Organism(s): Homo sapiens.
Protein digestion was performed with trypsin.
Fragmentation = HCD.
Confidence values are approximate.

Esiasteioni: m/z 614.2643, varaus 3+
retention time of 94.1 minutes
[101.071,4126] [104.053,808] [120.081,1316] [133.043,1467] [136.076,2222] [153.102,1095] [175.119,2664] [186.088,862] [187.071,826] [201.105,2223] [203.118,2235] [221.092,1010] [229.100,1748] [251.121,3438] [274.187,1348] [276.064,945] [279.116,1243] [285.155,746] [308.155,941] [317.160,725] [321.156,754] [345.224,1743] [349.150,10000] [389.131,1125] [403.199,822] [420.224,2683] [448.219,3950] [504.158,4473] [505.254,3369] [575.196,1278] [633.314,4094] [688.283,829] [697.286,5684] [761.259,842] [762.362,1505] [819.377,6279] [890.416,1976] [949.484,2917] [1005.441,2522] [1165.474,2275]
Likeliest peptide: YGQVPMC(cam)DAGEQC(cam)AVR (99%)
PTMs: carbamidomethylation on C7 and carbamidomethylation on C13
Theoretical neutral mass: 1839.7702 Da
Bonds covered: 13 of 15
Species: Homo sapiens
Measured neutral mass: 1839.771 Da
Stretches of unproven order: Y1-G2, P5-M6
Ions assigned:
mz,ion
101.071,imm Q
104.053,imm M
133.043,imm C(cam)
136.076,imm Y
175.119,y1
186.088,int. GQ
187.071,int. DA
201.105,int. PM-28
221.092,b2
229.100,int. PM
274.187,y2
276.064,int. C(cam)D
285.155,int. GQV
317.160,y5^2
321.156,a3
345.224,y3
349.150,b3
389.131,int. PMC(cam)
420.224,a4
448.219,b4
504.158,int. PMC(cam)D
505.254,y4
575.196,int. PMC(cam)DA
633.314,y5
688.283,y12-18^2
697.286,y12^2
762.362,y6
819.377,y7
890.416,y8
1005.441,y9
1165.474,y10